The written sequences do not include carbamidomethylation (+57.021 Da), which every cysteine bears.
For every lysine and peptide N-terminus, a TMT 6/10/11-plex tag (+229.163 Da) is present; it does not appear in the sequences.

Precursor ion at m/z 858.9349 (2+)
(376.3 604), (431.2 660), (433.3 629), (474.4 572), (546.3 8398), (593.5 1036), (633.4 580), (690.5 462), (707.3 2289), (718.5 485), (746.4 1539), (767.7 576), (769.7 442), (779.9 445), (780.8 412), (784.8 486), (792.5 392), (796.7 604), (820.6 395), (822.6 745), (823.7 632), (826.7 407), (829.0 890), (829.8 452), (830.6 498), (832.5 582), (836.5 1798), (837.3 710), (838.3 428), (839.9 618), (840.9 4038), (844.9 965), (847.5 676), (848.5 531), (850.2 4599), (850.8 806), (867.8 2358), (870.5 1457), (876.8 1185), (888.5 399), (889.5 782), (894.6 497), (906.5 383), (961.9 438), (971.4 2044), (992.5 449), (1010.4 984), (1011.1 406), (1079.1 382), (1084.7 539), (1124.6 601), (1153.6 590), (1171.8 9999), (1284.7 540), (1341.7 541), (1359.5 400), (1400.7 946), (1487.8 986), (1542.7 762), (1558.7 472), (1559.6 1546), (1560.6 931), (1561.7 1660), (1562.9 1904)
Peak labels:
m/z 376.3: y1 +K
m/z 433.3: y2 +G
m/z 593.5: y3 +C
m/z 707.3: y4 +N
m/z 870.5: y5 +Y
m/z 971.4: y6 +T
m/z 1171.8: y8 +SL
m/z 1400.7: y10 +ND
m/z 431.2: b2 +SN
m/z 546.3: b3 +D
m/z 633.4: b4 +S
m/z 746.4: b5 +L
m/z 847.5: b6 +T
m/z 1010.4: b7 +Y
m/z 1124.6: b8 +N
m/z 1341.7: b10 +CG
m/z 1153.6: y8-H2O
m/z 992.5: b7-H2O
m/z 718.5: a5
m/z 850.2: p-H2O^2
m/z 850.8: p-NH3^2
Peptide candidates:
- SNDSLTYNCGK [0.99]
Formula: C66[13C]8H119N17[15N]2O25S
Calculated monoisotopic mass: 1715.8554 Da
Precursor mass error: -0.1 ppm
Share of listed intensity explained: 54%
Protein match: mRNA-decapping enzyme subunit 1 (DCP1, Q12517)
Residues whose order the peaks leave open: none

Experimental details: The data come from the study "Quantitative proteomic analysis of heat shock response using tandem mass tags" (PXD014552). Organism(s): Saccharomyces cerevisiae. Sample conditions: run type: fraction series; method: TMT 2-plex, multinotch SPS-MS3, Orbitrap Fusion; fraction: super-fraction 11. Low-resolution MS/MS; allow 0.5 m/z on fragment masses.